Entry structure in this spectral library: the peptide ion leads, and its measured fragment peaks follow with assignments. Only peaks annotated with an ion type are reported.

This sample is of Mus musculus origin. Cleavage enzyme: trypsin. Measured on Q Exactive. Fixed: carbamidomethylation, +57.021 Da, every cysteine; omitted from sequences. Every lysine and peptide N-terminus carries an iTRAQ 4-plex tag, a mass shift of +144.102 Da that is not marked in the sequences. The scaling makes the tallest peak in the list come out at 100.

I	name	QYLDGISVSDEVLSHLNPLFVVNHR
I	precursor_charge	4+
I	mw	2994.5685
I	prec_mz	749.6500
n	Mass	Abundance	Ion
1	110.071	78	imm H
2	120.081	100	imm F
3	136.076	74	imm Y
4	145.109	44	whole tag
5	175.119	50	y1
6	229.118	38	int(LD)
7	273.168	29	b1
8	436.230	31	b2
9	525.289	30	y4
10	549.318	30	b3
11	624.357	41	y5
12	664.341	67	b4
13	721.362	96	b5
14	771.426	76	y6
15	834.450	33	b6
16	903.470	64	b7-18
17	981.564	73	y8
18	1095.607	49	y9
Confidence: 99%

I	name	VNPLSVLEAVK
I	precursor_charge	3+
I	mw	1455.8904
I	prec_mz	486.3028
n	Mass	Abundance	Ion
1	145.108	24	whole tag
2	215.139	16	int(LE-28)
3	243.134	15	int(LE)
4	244.177	9	b1
5	291.215	98	y1
6	358.220	57	b2
7	390.283	51	y2
8	455.273	17	b3
9	461.320	59	y3
10	540.363	10	a4
11	568.358	30	b4
12	572.352	23	y4-18
13	590.363	42	y4
14	637.379	100	b5-18
15	655.389	27	b5
16	703.447	17	y5
17	736.448	43	b6-18
18	754.459	11	b6
Confidence: 99%